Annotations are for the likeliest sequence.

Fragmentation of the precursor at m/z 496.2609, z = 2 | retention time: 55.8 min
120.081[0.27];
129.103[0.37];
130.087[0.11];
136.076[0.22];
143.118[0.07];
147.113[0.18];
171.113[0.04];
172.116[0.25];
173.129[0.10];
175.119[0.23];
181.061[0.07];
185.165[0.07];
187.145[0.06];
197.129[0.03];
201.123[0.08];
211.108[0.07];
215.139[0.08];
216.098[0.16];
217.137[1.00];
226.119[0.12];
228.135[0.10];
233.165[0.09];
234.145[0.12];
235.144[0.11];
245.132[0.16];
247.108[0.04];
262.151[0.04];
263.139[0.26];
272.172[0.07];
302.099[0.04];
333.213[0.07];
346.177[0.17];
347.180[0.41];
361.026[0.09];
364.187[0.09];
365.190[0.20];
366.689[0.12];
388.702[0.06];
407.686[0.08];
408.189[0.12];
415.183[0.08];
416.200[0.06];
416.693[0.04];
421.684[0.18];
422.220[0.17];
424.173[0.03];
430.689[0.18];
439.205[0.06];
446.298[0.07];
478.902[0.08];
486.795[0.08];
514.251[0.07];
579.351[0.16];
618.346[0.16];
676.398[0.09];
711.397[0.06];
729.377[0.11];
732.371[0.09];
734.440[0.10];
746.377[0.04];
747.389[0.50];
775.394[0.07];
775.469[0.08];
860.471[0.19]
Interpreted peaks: 147.113 -> y1 +K, 234.145 -> y2 +S, 333.213 -> y3 +V, 446.298 -> y4 +L, 618.346 -> y6 +GD, 747.389 -> y7 +E, 860.471 -> y8 +L, 245.132 -> b2 +ML, 129.103 -> y1-H2O, 130.087 -> y1-NH3, 215.139 -> y4-NH3²⁺, 729.377 -> y7-H2O, 365.190 -> y7-H2O²⁺, 217.137 -> a2, 346.177 -> a3, 302.099 -> internal-EGD, 415.183 -> internal-LEGD
Matches:
- MLEGDLVSK (0.99)
Modified residues: none
Elemental formula: C42H74N10O15S
Precursor error: +1.7 ppm
Share of listed intensity explained: 41%
Bond coverage: 7 of 8
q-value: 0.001

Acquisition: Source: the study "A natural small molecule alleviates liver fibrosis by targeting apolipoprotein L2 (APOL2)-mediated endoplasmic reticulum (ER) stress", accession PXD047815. Origin (species): Homo sapiens. Sample details: strain: LX-2; material: cell lysate; treatment: TGF-β1. The proteins underwent trypsin digestion. Tandem mass spectra were obtained on Q Exactive by means of HCD fragmentation.